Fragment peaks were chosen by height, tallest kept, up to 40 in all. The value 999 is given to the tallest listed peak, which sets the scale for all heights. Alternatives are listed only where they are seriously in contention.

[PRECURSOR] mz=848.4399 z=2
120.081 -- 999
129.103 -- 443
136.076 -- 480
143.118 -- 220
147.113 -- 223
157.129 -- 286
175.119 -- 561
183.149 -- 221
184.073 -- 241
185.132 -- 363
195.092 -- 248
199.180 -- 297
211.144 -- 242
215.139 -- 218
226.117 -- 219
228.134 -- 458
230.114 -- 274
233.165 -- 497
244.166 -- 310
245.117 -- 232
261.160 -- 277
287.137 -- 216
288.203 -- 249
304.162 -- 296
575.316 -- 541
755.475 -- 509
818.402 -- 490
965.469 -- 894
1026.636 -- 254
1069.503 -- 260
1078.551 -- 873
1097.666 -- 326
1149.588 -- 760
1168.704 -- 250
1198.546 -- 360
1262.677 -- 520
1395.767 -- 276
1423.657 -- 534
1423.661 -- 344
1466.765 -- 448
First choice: TQGFLALFAGDTGEIR
Confidence in the match: firm
Mods: none | Chemical formula: C76H118N20O24 | Theoretical neutral mass: 1694.8628 Da | Mass error: +1.5 ppm | Cleavages seen: 10 of 15 | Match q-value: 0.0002
Peak assignments:
120.081  F immonium
175.119  y1
230.114  b2
233.165  int. FL-CO
261.160  int. FL
287.137  b3
288.203  y2
575.316  y5
818.402  y8
965.469  y9
1078.551  y10
1149.588  y11
1262.677  y12
1466.765  y14

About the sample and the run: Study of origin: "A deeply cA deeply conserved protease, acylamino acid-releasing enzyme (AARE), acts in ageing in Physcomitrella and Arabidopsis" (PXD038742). The study examines the role of acylamino acid-releasing enzymes (AARE), proteases acting on oxidized proteins, in plant ageing in the moss Physcomitrella and in Arabidopsis. Proteomics here covers immunoprecipitations of Citrine-tagged PpAARE isoforms from Physcomitrella protonema to identify the tagged protein and its interaction partners, including other AARE isoforms. Experimental condition: organism: Physcomitrella patens. Enzymatic digestion was performed using trypsin. Recorded on Q Exactive.